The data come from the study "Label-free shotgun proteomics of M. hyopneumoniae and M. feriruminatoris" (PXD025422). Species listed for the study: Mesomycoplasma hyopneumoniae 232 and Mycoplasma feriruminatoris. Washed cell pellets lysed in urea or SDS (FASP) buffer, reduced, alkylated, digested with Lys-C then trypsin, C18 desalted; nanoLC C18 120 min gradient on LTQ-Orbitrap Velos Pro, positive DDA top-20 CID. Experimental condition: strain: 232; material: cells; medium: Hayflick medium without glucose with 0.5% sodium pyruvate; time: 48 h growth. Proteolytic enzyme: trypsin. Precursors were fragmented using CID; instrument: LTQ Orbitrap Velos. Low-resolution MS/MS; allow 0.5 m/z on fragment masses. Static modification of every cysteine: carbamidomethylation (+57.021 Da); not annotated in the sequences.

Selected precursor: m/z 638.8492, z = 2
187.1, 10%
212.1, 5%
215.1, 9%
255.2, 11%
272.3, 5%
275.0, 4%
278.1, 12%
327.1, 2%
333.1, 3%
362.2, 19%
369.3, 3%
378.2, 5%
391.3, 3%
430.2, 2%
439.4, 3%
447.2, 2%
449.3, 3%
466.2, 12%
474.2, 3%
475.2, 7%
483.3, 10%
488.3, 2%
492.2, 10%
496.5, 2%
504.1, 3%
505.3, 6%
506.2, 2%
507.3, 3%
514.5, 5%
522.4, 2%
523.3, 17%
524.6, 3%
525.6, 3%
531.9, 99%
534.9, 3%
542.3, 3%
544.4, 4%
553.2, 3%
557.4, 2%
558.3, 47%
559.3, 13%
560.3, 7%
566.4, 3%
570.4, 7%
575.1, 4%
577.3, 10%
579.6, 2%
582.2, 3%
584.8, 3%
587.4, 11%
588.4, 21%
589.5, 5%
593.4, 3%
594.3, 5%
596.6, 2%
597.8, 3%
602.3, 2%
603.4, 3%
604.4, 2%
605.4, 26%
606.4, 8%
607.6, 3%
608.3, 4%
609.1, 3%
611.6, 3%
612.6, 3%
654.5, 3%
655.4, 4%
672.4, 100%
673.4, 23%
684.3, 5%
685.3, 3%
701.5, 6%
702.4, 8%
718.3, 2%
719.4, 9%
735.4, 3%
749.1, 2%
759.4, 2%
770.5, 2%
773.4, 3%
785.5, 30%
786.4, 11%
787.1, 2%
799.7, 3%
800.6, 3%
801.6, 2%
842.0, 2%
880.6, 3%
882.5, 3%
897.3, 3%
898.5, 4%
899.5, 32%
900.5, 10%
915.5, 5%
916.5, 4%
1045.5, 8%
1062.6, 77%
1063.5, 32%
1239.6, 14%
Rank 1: TIYNINPVSQK (secure, 99%)
Modified residues: none; Formula: C57H93N15O18; Calculated monoisotopic mass: 1275.6823 Da; Mass error: +1.2 ppm; Backbone bonds with an ion: 6 of 10; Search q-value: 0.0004; From protein: Uncharacterized protein (mhp108, Q601U3); Protein positions: 926-936; Protein's organism: Mesomycoplasma hyopneumoniae; Observed mass: 1275.684 Da; Order taken from the database: T1-I2, P7-V8, S9-K11
Peak annotations: 672.4 y6, 531.9 y9^2+, 1062.6 y9, 558.3 y5, 899.5 y8, 1063.5 y9 isotope, 785.5 y7, 605.4 b5, 673.4 y6 isotope, 588.4 y10^2+ or b5-17, 362.2 y3, 559.3 y5 isotope, 587.4 b5-18, 786.4 y7 isotope, 900.5 y8 isotope, 492.2 b4, 187.1 a2, 719.4 b6, 215.1 b2, 1045.5 y9-17, 702.4 b6-17, 606.4 b5 isotope, 475.2 b4-17, 701.5 b6-18, 915.5 b8, 378.2 b3, 898.5 b8-17, 655.4 y6-17, 882.5 y8-17, 474.2 b4-18